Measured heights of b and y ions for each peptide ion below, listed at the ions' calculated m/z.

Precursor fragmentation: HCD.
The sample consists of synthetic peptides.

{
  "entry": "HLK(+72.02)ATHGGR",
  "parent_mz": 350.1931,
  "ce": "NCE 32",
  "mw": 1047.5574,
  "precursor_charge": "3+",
  "peakList": [[175.119,0.134,"y1+"],[213.614,0.174,"y4++"],[226.137,0.090,"b3++"],[251.150,0.208,"b2+"],[264.138,0.028,"y5++"],[289.162,1.000,"y3+"],[299.656,0.034,"y6++"],[312.179,0.312,"b5++"],[380.709,0.085,"b6++"],[399.714,0.151,"y7++"],[426.221,0.397,"y4+"],[451.266,0.059,"b3+"],[456.257,0.436,"y8++"],[522.303,0.183,"b4+"],[527.268,0.227,"y5+"],[598.306,0.335,"y6+"],[623.351,0.180,"b5+"],[798.422,0.050,"y7+"]]
}

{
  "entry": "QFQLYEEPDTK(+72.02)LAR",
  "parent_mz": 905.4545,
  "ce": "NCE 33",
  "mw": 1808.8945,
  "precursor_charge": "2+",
  "peakList": [[175.119,0.222,"y1+"],[246.156,0.053,"y2+"],[276.134,0.247,"b2+"],[359.240,0.044,"y3+"],[404.193,0.370,"b3+"],[436.745,0.042,"y7++"],[517.277,0.067,"b4+"],[559.356,0.053,"y4+"],[660.404,0.391,"y5+"],[775.431,0.038,"y6+"],[809.383,0.017,"b6+"],[872.484,1.000,"y7+"],[1001.526,0.401,"y8+"],[1130.569,0.664,"y9+"],[1293.632,0.894,"y10+"],[1406.716,0.427,"y11+"],[1534.775,0.142,"y12+"],[1564.753,0.035,"b12+"]]
}

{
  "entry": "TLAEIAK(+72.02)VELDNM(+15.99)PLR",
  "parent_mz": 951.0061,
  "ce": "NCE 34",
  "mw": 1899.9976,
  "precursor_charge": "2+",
  "peakList": [[175.119,0.404,"y1+"],[215.139,1.000,"b2+"],[286.176,0.764,"b3+"],[288.203,0.036,"y2+"],[385.256,0.526,"y3+"],[415.219,0.940,"b4+"],[514.287,0.072,"b9++"],[528.303,0.174,"b5+"],[532.291,0.119,"y4+"],[599.340,0.133,"b6+"],[646.334,0.388,"y5+"],[761.361,0.307,"y6+"],[799.456,0.089,"b7+"],[874.445,0.397,"y7+"],[898.524,0.045,"b8+"],[1003.488,0.823,"y8+"],[1102.556,0.809,"y9+"],[1302.672,0.438,"y10+"],[1373.709,0.636,"y11+"],[1486.793,0.107,"y12+"],[1615.836,0.044,"y13+"],[1686.873,0.060,"y14+"]]
}

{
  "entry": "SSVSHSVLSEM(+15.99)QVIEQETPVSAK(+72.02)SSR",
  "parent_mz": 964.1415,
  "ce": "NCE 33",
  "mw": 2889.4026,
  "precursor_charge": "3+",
  "peakList": [[175.119,0.106,"y1+"],[262.151,0.034,"y2+"],[349.183,0.099,"y3+"],[452.248,0.076,"y8++"],[498.231,0.039,"b5+"],[507.249,0.026,"b10++"],[549.299,0.070,"y4+"],[580.766,0.121,"b11++"],[585.263,0.075,"b6+"],[620.336,0.066,"y5+"],[644.796,0.119,"b12++"],[684.331,0.156,"b7+"],[694.330,0.100,"b13++"],[707.368,0.258,"y6+"],[797.415,0.326,"b8+"],[806.437,0.070,"y7+"],[884.447,0.067,"b9+"],[903.489,1.000,"y8+"],[943.944,0.027,"b17++"],[1004.537,0.452,"y9+"],[1013.490,0.127,"b10+"],[1133.580,0.288,"y10+"],[1160.525,0.155,"b11+"],[1261.638,0.216,"y11+"],[1288.584,0.104,"b12+"],[1387.652,0.142,"b13+"],[1390.681,0.310,"y12+"],[1500.736,0.077,"b14+"],[1503.765,0.218,"y13+"],[1602.833,0.030,"y14+"],[1629.779,0.041,"b15+"]]
}

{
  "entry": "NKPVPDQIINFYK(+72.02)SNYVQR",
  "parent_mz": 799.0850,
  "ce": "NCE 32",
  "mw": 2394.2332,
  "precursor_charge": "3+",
  "peakList": [[175.119,0.390,"y1+"],[243.145,0.200,"b2+"],[268.663,0.008,"b5++"],[303.178,0.231,"y2+"],[326.177,0.034,"b6++"],[390.206,0.107,"b7++"],[402.246,0.228,"y3+"],[439.266,0.306,"b4+"],[446.748,0.094,"b8++"],[483.754,0.102,"y7++"],[503.290,0.045,"b9++"],[536.319,0.034,"b5+"],[560.311,0.043,"b10++"],[565.309,0.293,"y4+"],[633.846,0.063,"b11++"],[651.346,0.090,"b6+"],[679.352,0.292,"y5+"],[715.377,0.006,"b12++"],[752.383,0.024,"y11++"],[766.384,1.000,"y6+"],[779.405,0.355,"b7+"],[815.435,0.015,"b13++"],[872.954,0.009,"y13++"],[892.489,0.340,"b8+"],[966.500,0.650,"y7+"],[978.994,0.032,"y15++"],[997.505,0.020,"b16++"],[1005.573,0.084,"b9+"],[1028.529,0.003,"y16++"],[1077.055,0.015,"y17++"],[1111.068,0.006,"b18++"],[1119.616,0.054,"b10+"],[1129.564,0.388,"y8+"],[1266.684,0.029,"b11+"],[1276.632,0.186,"y9+"],[1390.675,0.266,"y10+"],[1429.747,0.053,"b12+"],[1503.759,0.052,"y11+"],[1716.896,0.001,"b14+"],[1744.902,0.001,"y13+"],[1956.981,0.008,"y15+"]]
}

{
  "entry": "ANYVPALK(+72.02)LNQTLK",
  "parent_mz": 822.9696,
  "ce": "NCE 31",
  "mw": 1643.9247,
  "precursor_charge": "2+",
  "peakList": [[147.113,0.105,"y1+"],[186.087,0.852,"b2+"],[260.197,0.079,"y2+"],[349.151,1.000,"b3+"],[361.245,0.043,"y3+"],[448.219,0.079,"b4+"],[489.303,0.026,"y4+"],[515.319,0.021,"y8++"],[599.364,0.234,"y10++"],[603.346,0.126,"y5+"],[648.898,0.008,"y11++"],[716.430,0.120,"y6+"],[729.393,0.032,"b7+"],[916.546,0.123,"y7+"],[929.509,0.005,"b8+"],[1029.630,0.089,"y8+"],[1100.667,0.064,"y9+"],[1156.636,0.006,"b10+"],[1197.720,0.874,"y10+"],[1296.789,0.015,"y11+"],[1459.852,0.003,"y12+"]]
}

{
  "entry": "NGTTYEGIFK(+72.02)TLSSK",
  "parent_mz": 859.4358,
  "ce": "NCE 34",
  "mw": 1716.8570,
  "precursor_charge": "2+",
  "peakList": [[147.113,0.617,"y1+"],[172.072,0.372,"b2+"],[234.145,0.362,"y2+"],[273.119,0.309,"b3+"],[321.177,0.537,"y3+"],[434.261,0.316,"y4+"],[535.309,0.744,"y5+"],[735.425,0.447,"y6+"],[882.493,0.857,"y7+"],[995.577,0.207,"y8+"],[1052.599,1.000,"y9+"],[1181.641,0.716,"y10+"],[1445.752,0.369,"y12+"]]
}

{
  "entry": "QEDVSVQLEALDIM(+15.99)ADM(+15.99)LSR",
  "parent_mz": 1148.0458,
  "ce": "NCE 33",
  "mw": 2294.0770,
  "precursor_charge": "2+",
  "peakList": [[175.119,0.692,"y1+"],[258.108,0.344,"b2+"],[373.135,1.000,"b3+"],[472.204,0.489,"b4+"],[522.270,0.428,"y4+"],[559.236,0.222,"b5+"],[786.363,0.249,"b7+"],[1019.495,0.486,"y18++"],[1083.481,0.380,"y9+"],[1267.602,0.483,"y11+"],[1396.645,0.317,"y12+"],[1509.729,0.504,"y13+"]]
}

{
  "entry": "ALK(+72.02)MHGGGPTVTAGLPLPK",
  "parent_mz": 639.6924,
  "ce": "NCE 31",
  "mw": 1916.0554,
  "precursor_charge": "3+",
  "peakList": [[147.113,0.405,"y1+"],[185.128,0.273,"b2+"],[244.166,1.000,"y2+"],[284.197,0.042,"y5++"],[357.250,0.094,"y3+"],[385.245,0.140,"b3+"],[412.708,0.135,"b8++"],[454.302,0.919,"y4+"],[511.758,0.189,"b10++"],[516.285,0.032,"b4+"],[567.386,0.139,"y5+"],[624.408,0.837,"y6+"],[675.845,0.014,"b14++"],[695.445,0.514,"y7+"],[710.365,0.113,"b6+"],[767.387,0.109,"b7+"],[796.493,0.852,"y8+"],[824.408,0.481,"b8+"],[885.982,0.052,"b18++"],[996.609,0.097,"y10+"],[1022.509,0.390,"b10+"],[1093.662,0.014,"y11+"],[1121.577,0.168,"b11+"],[1222.625,0.041,"b12+"]]
}

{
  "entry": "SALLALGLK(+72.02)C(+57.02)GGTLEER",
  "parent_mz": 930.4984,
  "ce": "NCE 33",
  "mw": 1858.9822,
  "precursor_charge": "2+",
  "peakList": [[159.076,0.179,"b2+"],[175.119,0.240,"y1+"],[272.160,1.000,"b3+"],[304.162,0.366,"y2+"],[385.245,0.336,"b4+"],[433.204,0.138,"y3+"],[456.282,0.557,"b5+"],[546.288,0.093,"y4+"],[569.366,0.063,"b6+"],[626.387,0.161,"b7+"],[646.319,0.013,"y11++"],[647.336,0.071,"y5+"],[704.357,0.130,"y6+"],[739.471,0.038,"b8+"],[761.379,0.483,"y7+"],[939.587,0.019,"b9+"],[1291.631,0.477,"y11+"]]
}

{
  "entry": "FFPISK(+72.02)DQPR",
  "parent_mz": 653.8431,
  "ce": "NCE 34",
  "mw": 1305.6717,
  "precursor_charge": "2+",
  "peakList": [[175.119,0.106,"y1+"],[272.172,0.105,"y2+"],[295.144,0.082,"b2+"],[392.197,0.033,"b3+"],[400.230,0.175,"y3+"],[401.706,0.024,"y6++"],[458.248,0.008,"y7++"],[506.775,0.433,"y8++"],[515.257,0.082,"y4+"],[580.309,0.022,"y9++"],[715.373,0.095,"y5+"],[802.405,1.000,"y6+"],[915.489,0.267,"y7+"],[1012.542,0.844,"y8+"]]
}

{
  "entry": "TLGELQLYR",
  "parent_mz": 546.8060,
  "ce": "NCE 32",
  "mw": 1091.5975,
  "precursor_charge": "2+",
  "peakList": [[175.119,0.112,"y1+"],[215.139,0.246,"b2+"],[272.160,0.058,"b3+"],[338.182,0.071,"y2+"],[346.708,0.006,"y5++"],[401.203,0.031,"b4+"],[451.266,0.073,"y3+"],[496.282,0.012,"y8++"],[514.287,0.007,"b5+"],[579.325,0.121,"y4+"],[692.409,0.159,"y5+"],[821.452,0.076,"y6+"],[878.473,1.000,"y7+"],[918.493,0.001,"b8+"],[991.557,0.021,"y8+"]]
}

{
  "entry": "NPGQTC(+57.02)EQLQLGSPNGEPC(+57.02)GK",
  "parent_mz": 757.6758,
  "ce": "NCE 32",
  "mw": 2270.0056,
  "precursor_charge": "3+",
  "peakList": [[147.113,0.242,"y1+"],[204.134,0.080,"y2+"],[212.103,0.109,"b2+"],[269.124,0.076,"b3+"],[364.165,0.120,"y3+"],[397.183,0.040,"b4+"],[429.692,0.303,"y8++"],[461.218,1.000,"y4+"],[473.208,0.010,"y9++"],[498.231,0.194,"b5+"],[590.260,0.021,"y5+"],[647.282,0.162,"y6+"],[658.261,0.098,"b6+"],[678.832,0.006,"y13++"],[761.325,0.170,"y7+"],[787.304,0.062,"b7+"],[807.383,0.009,"y15++"],[858.377,0.555,"y8+"],[915.362,0.341,"b8+"],[945.409,0.092,"y9+"],[1002.431,0.421,"y10+"],[1028.447,0.109,"b9+"],[1030.462,0.005,"y19++"],[1115.515,0.221,"y11+"],[1156.505,0.127,"b10+"],[1243.574,0.053,"y12+"],[1269.589,0.035,"b11+"],[1356.658,0.013,"y13+"],[1413.643,0.003,"b13+"]]
}

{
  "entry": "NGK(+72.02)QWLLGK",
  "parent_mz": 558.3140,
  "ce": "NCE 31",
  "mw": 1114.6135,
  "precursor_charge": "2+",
  "peakList": [[147.113,0.411,"y1+"],[172.072,0.165,"b2+"],[204.134,1.000,"y2+"],[317.218,0.852,"y3+"],[372.188,0.591,"b3+"],[372.724,0.032,"y6++"],[400.208,0.102,"b6++"],[430.302,0.294,"y4+"],[500.246,0.165,"b4+"],[616.382,0.330,"y5+"],[744.440,0.260,"y6+"],[799.410,0.042,"b6+"],[912.494,0.013,"b7+"],[944.556,0.049,"y7+"],[1001.578,0.100,"y8+"]]
}